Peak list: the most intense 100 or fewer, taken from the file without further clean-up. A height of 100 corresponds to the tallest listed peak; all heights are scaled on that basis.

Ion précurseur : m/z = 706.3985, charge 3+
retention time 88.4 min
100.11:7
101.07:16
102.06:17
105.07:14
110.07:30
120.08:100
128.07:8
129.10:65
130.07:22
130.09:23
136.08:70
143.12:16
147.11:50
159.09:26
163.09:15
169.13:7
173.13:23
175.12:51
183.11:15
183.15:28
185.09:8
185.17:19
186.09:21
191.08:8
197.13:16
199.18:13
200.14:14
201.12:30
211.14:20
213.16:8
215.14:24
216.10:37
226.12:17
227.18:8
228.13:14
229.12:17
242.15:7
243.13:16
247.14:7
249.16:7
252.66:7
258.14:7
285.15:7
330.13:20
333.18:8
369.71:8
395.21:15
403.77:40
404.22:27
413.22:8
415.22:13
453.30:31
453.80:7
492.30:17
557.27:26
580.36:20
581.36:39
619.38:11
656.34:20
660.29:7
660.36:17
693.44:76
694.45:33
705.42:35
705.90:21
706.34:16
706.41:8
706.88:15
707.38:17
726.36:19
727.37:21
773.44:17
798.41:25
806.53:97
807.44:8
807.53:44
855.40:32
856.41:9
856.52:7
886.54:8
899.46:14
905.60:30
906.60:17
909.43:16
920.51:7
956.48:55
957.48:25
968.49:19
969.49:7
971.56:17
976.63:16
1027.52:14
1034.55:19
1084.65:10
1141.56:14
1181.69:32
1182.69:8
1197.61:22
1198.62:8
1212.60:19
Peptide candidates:
- (carb)-GRLPLLLVANAGTAAVGHTDK - 99%
Mods: carbamylation on the N-terminus; Molecular formula: C92H157N29O28; Monoisotopic mass: 2116.1753 Da; Precursor mass error: -0.8 ppm; Intensity explained: 41%; Backbone bonds with an ion: 13 of 20
What each peak is: y1+ = 147.11; y5+ = 557.27; y6+ = 656.34; y7+ = 727.37; y8+ = 798.41; y9+ = 899.46; y10+ = 956.48; y11+ = 1027.52; y12+ = 1141.56; y13+ = 1212.60; b5+ = 580.36; b6+ = 693.44; b7+ = 806.53; b7++ = 403.77; b8+ = 905.60; b8++ = 453.30; b9+ = 976.63; b11++ = 581.36; y1-H2O+ = 129.10; y1-NH3+ = 130.09; int AVG = 228.13; int AAV = 242.15; int VAN = 285.15; immonium H = 110.07; b8++ iso1 = 453.80; b6+ iso1 = 694.45; b7+ iso1 = 807.53; b8+ iso1 = 906.60; y10+ iso1 = 957.48

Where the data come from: The sample analysed here came from Homo sapiens. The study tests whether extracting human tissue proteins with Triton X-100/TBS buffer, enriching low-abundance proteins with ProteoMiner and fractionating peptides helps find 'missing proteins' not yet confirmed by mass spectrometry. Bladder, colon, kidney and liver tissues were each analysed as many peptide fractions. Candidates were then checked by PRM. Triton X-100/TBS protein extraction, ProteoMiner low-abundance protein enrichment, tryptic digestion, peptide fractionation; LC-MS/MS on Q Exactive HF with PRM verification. The sample: material: bladder tissue; method: LC-MS/MS, Q Exactive HF. Proteolysis: trypsin. The fragments were produced by HCD.